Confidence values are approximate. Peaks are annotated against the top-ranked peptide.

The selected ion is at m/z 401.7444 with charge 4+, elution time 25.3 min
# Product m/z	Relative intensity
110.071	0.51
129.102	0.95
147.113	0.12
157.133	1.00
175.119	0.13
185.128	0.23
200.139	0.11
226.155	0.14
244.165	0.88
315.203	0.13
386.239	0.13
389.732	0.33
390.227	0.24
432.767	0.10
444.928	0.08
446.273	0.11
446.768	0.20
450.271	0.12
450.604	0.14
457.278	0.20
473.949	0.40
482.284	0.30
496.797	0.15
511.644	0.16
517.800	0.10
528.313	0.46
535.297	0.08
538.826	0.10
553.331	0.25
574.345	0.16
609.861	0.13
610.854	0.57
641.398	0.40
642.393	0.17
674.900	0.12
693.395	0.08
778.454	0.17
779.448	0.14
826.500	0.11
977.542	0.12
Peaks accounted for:
157.133 → a2
129.102 → y1-H2O
244.165 → y2
610.854 → y12 2+
110.071 → H immonium
528.313 → y6
473.949 → y14 3+
641.398 → y7
389.732 → y8 2+
482.284 → b9 2+
185.128 → b2
457.278 → y5
778.454 → y8
574.345 → b11 2+
511.644 → y15 3+
496.797 → y10 2+
226.155 → y2-H2O
450.604 → y13 3+ 13C
315.203 → y3
609.861 → b12 2+
386.239 → y4
674.900 → y13 2+
450.271 → y13 3+
147.113 → y1
446.273 → y9 2+
200.139 → int AK
826.500 → b8
538.826 → b10 2+
Top candidate: ALAKDLTLHIAAAAPK
Estimated probability: 99%
Competing matches: n/a
PTMs: none; Molecular formula: C73H126N20O20; Calculated mass: 1602.9457 Da; Mass error: +1.7 ppm; Bonds covered: 14 of 15; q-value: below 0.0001; Order not fixed by the main ion series: D5-L6

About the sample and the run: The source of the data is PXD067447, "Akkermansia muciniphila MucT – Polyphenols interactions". The biological source of the sample is Akkermansia muciniphila ATCC BAA-835. Digestion enzyme: trypsin. The peptide ions were fragmented by HCD; the mass spectrometer was Orbitrap Exploris 480.